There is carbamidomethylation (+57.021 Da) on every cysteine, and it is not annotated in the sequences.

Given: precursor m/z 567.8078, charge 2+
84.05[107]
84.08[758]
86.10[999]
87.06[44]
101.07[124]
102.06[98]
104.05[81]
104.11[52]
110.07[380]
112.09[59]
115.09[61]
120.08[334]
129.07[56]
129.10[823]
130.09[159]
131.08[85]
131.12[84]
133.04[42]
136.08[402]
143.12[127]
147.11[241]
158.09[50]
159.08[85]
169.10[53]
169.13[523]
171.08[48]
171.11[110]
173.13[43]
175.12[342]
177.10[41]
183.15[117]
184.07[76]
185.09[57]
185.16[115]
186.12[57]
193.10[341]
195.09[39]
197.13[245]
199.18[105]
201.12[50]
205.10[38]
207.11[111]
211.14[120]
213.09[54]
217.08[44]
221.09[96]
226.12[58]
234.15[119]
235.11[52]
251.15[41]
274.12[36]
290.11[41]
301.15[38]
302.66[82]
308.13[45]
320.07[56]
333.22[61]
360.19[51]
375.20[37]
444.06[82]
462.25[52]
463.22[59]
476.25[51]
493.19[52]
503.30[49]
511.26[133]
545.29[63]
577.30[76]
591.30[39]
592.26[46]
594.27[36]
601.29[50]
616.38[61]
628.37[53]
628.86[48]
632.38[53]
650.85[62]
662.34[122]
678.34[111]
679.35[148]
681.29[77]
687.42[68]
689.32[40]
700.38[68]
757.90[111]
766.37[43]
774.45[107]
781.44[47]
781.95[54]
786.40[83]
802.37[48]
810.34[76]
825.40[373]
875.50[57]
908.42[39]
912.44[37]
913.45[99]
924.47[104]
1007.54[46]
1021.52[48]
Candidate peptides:
- IPVYAEEVSK: 0.99
PTMs: none
Chemical formula: C52H83N11O17
Calculated monoisotopic mass: 1133.5968 Da
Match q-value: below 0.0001
From protein: Zinc finger C2H2 type (A0A068Y2M5)
Stretches of unproven order: none
Annotated peaks: 84.05: E-18 immonium | 84.08: K-17 immonium | 86.10: L/I immonium | 102.06: E immonium | 129.10: y1-18 | 130.09: y1-17 | 136.08: Y immonium | 147.11: y1 | 183.15: a2 | 211.14: b2 | 234.15: y2 | 333.22: y3 | 360.19: PVY internal | 462.25: y4 | 463.22: VYAE internal | 493.19: YAEE internal | 511.26: y9^2 | 591.30: y5 | 662.34: y6 | 689.32: PVYAEE internal | 825.40: y7 | 924.47: y8 | 1021.52: y9
Probably co-isolated: GYSFTTTAER [z=2] - 175.12: y1 | 221.09: b2 | 308.13: b3 | 375.20: y3 | 476.25: y4 | 577.30: y5 | 678.34: y6 | 912.44: y8

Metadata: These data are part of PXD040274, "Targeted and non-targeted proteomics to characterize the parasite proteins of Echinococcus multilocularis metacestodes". Biological source: Echinococcus multilocularis. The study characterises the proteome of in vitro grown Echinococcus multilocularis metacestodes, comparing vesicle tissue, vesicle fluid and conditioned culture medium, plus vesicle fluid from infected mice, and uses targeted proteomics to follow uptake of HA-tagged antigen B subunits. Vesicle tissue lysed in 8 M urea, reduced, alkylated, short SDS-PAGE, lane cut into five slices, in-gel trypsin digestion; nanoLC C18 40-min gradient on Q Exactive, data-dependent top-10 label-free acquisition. Enzymatic digestion was performed using trypsin. Fragmentation by HCD.